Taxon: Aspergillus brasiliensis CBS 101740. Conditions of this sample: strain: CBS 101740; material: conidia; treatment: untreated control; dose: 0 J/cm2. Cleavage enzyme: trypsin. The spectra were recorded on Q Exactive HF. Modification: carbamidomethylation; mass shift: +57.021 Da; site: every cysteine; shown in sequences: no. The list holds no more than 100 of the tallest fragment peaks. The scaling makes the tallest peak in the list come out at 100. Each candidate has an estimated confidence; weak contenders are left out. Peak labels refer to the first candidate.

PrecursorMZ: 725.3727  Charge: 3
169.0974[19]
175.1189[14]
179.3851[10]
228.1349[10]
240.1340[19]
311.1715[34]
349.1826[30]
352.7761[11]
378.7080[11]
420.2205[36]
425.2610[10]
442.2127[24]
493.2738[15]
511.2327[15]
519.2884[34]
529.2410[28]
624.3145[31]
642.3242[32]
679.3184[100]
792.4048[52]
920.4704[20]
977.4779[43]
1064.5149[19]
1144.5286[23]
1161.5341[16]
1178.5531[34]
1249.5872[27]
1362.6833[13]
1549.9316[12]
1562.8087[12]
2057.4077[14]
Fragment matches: 679.3184 is y_6 | 792.4048 is y_7 | 977.4779 is y_9 | 420.2205 is y_4 | 311.1715 is internal-PAAA | 519.2884 is y_5 | 1178.5531 is y_11 | 349.1826 is y_3 | 529.2410 is internal-PAAAMS | 1249.5872 is y_12 | 442.2127 is internal-PAAAM | 920.4704 is y_8 | 169.0974 is internal-PA | 1064.5149 is y_10 | 240.1340 is internal-PAA | 1161.5341 is y_11-NH3 | 175.1189 is y_1 | 1362.6833 is y_13 | 1562.8087 is y_15
Ranking:
1. AVPAAAMSILANSGQICVASSR (0.99)
Modified residues: only the fixed ones; Molecular formula: C90H156N28O30S2; Intensity explained: 75%; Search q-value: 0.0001; Protein's organism: Aspergillus brasiliensis; Observed mass: 2173.096 Da; Residues whose order the peaks leave open: A1-M7, S8-I9